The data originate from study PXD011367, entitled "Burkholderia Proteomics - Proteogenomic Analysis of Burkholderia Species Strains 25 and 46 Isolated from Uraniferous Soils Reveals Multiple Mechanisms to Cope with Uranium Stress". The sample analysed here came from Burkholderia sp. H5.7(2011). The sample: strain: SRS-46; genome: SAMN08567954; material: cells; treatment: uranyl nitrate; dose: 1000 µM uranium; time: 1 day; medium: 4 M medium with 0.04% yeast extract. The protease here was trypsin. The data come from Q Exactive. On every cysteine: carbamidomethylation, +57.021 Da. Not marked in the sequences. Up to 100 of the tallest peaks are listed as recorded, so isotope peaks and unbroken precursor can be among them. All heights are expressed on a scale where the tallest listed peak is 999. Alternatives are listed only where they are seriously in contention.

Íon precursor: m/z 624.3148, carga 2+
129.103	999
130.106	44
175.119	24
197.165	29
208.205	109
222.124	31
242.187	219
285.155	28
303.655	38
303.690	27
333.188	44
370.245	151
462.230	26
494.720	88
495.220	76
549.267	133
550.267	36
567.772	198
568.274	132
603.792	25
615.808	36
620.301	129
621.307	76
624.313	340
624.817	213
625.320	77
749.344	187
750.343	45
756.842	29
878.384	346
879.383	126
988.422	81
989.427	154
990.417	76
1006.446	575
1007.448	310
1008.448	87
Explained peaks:
175.119  y1
333.188  y3
462.230  y4
549.267  y5
620.301  y6
749.344  y7
878.384  y8
1006.446  y9
567.772  y10++
242.187  b2
370.245  b3
494.720  y9-H2O++
624.313  prec++
495.220  y9-H2O++ isotope
550.267  y5 isotope
568.274  y10++ isotope
621.307  y6 isotope
624.817  prec++ isotope
625.320  prec++ 2nd isotope
750.343  y7 isotope
879.383  y8 isotope
1007.448  y9 isotope
1008.448  y9 2nd isotope
Sequence: LKQEEASESAR
Assignment confidence: 99%
Runners-up: n/a
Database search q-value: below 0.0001